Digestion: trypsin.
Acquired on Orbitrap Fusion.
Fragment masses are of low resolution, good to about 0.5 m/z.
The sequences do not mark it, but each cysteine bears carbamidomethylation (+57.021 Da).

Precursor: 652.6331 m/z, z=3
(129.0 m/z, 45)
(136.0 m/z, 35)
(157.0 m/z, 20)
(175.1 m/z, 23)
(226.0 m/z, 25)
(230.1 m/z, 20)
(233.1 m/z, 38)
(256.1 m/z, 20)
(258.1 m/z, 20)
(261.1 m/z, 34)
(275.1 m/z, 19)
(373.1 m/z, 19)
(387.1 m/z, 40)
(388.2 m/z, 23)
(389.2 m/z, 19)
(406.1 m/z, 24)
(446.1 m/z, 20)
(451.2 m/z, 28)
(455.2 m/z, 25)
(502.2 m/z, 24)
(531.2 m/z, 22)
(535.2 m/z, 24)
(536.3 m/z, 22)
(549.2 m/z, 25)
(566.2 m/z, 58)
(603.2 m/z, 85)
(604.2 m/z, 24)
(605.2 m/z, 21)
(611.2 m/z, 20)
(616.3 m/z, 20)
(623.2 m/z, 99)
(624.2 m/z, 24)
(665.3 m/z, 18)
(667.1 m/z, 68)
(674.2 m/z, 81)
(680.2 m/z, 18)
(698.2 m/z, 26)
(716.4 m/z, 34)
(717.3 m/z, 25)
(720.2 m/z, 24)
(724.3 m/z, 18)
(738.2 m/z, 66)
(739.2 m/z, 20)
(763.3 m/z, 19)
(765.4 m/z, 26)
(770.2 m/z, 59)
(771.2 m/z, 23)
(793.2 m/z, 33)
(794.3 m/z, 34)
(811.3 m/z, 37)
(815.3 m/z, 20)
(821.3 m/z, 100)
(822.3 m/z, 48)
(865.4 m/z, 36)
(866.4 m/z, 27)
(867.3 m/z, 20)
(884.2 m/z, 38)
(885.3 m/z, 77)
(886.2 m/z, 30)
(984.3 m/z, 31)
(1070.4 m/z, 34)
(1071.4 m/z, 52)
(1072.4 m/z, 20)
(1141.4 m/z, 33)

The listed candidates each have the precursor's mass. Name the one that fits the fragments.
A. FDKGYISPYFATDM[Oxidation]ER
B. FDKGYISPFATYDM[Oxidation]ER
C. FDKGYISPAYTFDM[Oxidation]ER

Answer: A
Matched fragment ions of the b and y series: 15 for A, 10 for B and 10 for C.

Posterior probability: 99%
Explained peaks:
136.0 imm. Y
157.0 y1-H2O
175.1 y1
226.0 y3++
373.1 b3-H2O
406.1 b7++
446.1 b8-NH3++ or b8-H2O++
451.2 y3
455.2 b8++
566.2 y4
611.2 b5
667.1 y5
720.2 y6-H2O
724.3 b6
738.2 y6
739.2 y6 M+1
794.3 b7-NH3
811.3 b7
885.3 y7
886.2 y7 M+1
1071.4 b9
1072.4 b9 M+1